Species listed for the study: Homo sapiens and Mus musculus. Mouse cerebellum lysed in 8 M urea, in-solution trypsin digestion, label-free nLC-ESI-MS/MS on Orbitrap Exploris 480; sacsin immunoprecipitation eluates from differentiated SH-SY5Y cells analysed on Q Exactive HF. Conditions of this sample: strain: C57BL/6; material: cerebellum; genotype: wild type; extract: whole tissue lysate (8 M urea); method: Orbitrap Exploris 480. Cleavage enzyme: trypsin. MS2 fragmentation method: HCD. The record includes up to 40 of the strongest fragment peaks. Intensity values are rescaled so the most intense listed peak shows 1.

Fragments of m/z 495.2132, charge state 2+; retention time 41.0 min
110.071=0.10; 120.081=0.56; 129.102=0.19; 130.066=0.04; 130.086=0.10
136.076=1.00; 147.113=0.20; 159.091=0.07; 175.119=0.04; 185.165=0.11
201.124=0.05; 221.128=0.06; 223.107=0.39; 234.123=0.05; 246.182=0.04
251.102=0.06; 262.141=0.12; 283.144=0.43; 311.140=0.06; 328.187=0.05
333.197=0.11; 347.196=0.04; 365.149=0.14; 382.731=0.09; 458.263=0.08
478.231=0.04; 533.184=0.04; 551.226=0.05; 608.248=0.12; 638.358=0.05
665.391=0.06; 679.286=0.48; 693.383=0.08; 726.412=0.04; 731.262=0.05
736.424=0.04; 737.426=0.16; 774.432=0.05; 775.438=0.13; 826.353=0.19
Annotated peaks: y1+ = 147.113, y2+ = 262.141, y3+ = 365.149, y4+ = 551.226, y5+ = 608.248, y6+ = 679.286, y7+ = 826.353, b2+ = 311.140, y1-H2O+ = 129.102, y1-NH3+ = 130.086, a2+ = 283.144, immonium F = 120.081, immonium Y = 136.076, immonium W = 159.091
Possible identities:
* YFAGWCDK 99%
Modified residues: none
Elemental formula: C47H60N10O12S
Theoretical neutral mass: 988.4113 Da
Mass error: +0.6 ppm
Explained intensity: 65%
Order taken from the database: none